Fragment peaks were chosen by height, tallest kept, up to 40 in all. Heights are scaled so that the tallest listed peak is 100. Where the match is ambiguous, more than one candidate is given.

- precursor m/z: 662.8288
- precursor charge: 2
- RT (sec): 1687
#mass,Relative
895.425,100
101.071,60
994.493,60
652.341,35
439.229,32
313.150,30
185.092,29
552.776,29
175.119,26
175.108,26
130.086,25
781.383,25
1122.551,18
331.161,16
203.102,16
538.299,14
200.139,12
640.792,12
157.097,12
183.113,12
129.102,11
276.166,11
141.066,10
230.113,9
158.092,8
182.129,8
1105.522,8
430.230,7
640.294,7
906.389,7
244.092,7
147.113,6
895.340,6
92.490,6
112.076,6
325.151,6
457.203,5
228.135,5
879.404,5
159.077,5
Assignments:
* 101.071 = Imm-Q
* 158.092 = y1-NH3+
* 175.108 = a2+
* 175.119 = y1+
* 185.092 = b2-H2O+
* 200.139 = int. QV-CO
* 203.102 = b2+
* 228.135 = int. QV
* 230.113 = int. TQ
* 244.092 = int. NE
* 276.166 = y2+
* 313.150 = b3-H2O+
* 331.161 = b3+
* 430.230 = b4+
* 439.229 = y3+
* 457.203 = int. VNEN
* 538.299 = y4+
* 552.776 = y9-H2O++
* 652.341 = y5+
* 781.383 = y6+
* 895.425 = y7+
* 994.493 = y8+
* 1105.522 = y9-NH3+
* 1122.551 = y9+
Match: TTQVNENVYTR (confidence 99%)
Mods: none
Theoretical neutral mass: 1323.6419 Da
Intensity explained: 80%
Backbone bonds with an ion: 9 of 10
Species: Sparus aurata
Measured neutral mass: 1323.643 Da
Order taken from the database: none

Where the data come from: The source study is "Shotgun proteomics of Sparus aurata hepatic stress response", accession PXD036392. Organism: Sparus aurata. Experimental condition: material: liver; trial: overcrowding; time: 54 days. Peptides were generated by digestion with trypsin. These spectra were measured on Q Exactive.